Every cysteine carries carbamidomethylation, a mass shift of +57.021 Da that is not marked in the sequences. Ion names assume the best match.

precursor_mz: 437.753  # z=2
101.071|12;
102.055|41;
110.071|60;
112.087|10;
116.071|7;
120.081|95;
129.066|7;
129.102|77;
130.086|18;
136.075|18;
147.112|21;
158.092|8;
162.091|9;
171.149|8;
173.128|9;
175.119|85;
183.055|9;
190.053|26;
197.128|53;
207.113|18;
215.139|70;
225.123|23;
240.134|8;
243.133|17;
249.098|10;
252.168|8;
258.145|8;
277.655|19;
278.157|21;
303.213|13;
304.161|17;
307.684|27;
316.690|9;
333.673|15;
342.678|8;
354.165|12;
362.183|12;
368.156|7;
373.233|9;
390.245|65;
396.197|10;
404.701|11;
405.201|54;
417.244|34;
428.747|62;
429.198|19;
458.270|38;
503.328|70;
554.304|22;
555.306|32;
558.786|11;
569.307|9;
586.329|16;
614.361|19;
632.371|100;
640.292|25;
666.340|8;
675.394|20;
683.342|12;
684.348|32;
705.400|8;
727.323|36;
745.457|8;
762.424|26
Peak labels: 175.119 (y1+), 303.213 (y2+), 390.245 (y3+), 503.328 (y4+), 252.168 (y4++), 632.371 (y5+), 316.690 (y5++), 745.457 (y6+), 373.233 (y6++), 243.133 (b2+), 158.092 (y1-NH3+), 614.361 (y5-H2O+), 307.684 (y5-H2O++), 225.123 (b2-H2O+), 354.165 (b3-H2O+), 102.055 (a1+), 215.139 (a2+), 428.747 (parent-H2O++), 112.087 (imm. R-NH3)
Best match: ELELSKR (0.99)
Modifications: none
Chemical formula: C37H67N11O13
Calculated mass: 873.4920 Da
Bonds covered: 6 of 6
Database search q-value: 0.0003
Observed mass: 873.491 Da
Order taken from the database: none

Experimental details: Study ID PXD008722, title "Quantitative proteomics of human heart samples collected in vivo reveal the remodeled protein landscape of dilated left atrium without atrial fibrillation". Sample from Homo sapiens. Experimental condition: material: right atrium biopsy; clinical group: mitral valve regurgitation; fraction: 3. Enzymatic digestion was performed using trypsin. Instrument and fragmentation method: Q Exactive, HCD.